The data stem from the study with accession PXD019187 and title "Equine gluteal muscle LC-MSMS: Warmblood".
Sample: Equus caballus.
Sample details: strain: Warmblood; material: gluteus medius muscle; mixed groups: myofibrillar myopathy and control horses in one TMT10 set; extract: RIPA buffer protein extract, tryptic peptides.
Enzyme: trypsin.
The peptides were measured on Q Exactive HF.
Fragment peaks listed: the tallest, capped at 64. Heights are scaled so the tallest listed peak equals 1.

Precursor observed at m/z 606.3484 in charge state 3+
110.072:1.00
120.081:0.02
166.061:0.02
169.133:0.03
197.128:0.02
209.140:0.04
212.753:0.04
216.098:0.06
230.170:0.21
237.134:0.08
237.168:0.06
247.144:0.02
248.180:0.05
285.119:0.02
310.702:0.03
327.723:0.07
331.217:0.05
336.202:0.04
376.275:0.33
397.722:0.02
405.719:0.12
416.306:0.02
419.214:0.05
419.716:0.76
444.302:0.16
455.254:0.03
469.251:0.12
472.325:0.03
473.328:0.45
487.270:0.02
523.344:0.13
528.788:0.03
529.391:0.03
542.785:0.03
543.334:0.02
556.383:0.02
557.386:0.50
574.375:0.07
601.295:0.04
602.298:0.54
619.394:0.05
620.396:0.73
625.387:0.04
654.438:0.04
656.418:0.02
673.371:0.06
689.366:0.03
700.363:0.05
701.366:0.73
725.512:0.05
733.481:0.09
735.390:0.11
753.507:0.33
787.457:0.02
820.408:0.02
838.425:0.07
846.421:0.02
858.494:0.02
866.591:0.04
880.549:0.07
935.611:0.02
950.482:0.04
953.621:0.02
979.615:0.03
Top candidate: [TMT6plex]-AGEDVHVFIPFK[TMT6plex]
Probability correct: 0.99
PTMs: a TMT 6/10/11-plex tag on the N-terminus and a TMT 6/10/11-plex tag on K12; Molecular formula: C81[13C]8H135N17[15N]2O21; Share of listed intensity explained: 64%; Cleavages seen: 9 of 11; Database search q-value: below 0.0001; Source protein: Titin (TTN, A0A5F5PKC5); Precursor neutral mass: 1816.023 Da; Order not fixed by the main ion series: A1-E3
Fragment assignments: {"imm. H": 110.072, "imm. F": 120.081, "internal-VH-CO": 209.140, "intact tag": 230.170, "internal-VH": 237.134, "internal-VF": 247.144, "y3++": 310.702, "internal-VHV": 336.202, "y1": 376.275, "b6++": 419.716, "b7++": 469.251, "b3": 487.270, "y2": 523.344, "b8++": 542.785, "b4": 602.298, "y3": 620.396, "a5": 673.371, "b5": 701.366, "y4": 733.481, "b6-H2O": 820.408, "b6": 838.425, "y5": 880.549, "y6": 979.615}